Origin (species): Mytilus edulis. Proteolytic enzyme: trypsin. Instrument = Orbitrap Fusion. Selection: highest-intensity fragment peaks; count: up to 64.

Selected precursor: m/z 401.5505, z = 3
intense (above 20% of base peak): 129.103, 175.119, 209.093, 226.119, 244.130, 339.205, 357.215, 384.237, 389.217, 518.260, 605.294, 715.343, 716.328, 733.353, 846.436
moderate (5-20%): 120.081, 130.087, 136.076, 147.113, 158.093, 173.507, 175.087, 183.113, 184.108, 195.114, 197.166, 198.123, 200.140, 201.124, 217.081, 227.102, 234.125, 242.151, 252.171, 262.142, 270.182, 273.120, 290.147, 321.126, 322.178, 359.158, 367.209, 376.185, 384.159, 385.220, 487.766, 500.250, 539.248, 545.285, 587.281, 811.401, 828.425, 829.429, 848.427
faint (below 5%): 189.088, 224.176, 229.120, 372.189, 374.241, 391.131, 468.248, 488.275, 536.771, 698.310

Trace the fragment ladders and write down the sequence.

For the precursor at m/z 401.5505 in charge state 3+, the neutral mass is 1201.630 Da.

y ladder as read from the C-terminus, with water plus a proton (19.018) as the base:
y1 175.119: +156.101 = R
y2 290.147: +115.028 = D
y3 389.217: +99.070 = V
y4 518.260: +129.043 = E
y5 605.294: +87.034 = S
y6 733.353: +128.059 = Q
y7 846.436: +113.083 = L/I
Gap from the last y ion to MH+: 356.20 = an open gap

b series, read from the N-terminus, starting from a proton (1.007):
b2 229.120: +228.113 = a gap (could be D + L/I, or E + V, or M + P, in either order)
b3 357.215: +128.095 = K

Sequence with mass gaps: {228.113}KLQSEVDR. Any L could be I.

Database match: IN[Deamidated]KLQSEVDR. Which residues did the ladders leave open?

- IN[Deamidated]: calculated 228.111, observed 228.113
Total: 1201.630 Da calculated, 1201.630 Da from the precursor.

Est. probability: 99%
Fragment assignments:
ion	m/z
y7	846.436
y1	175.119
y6	733.353
y5	605.294
y6-NH3	716.328
y3	389.217
b3-H2O	339.205
int N[Deamidated]K	244.130
y4	518.260
y6-H2O	715.343
b3	357.215
y2	290.147
y1-NH3	158.093
y2-NH3	273.120
y9^2	545.285
int LQ	242.151
y3^2	195.114
y8^2	487.766
a2	201.124
y4-H2O	500.250
int SE	217.081
y5-H2O	587.281
y7-H2O	828.425
y9-NH3^2	536.771
int SE-CO	189.088
y3-NH3	372.189
b2	229.120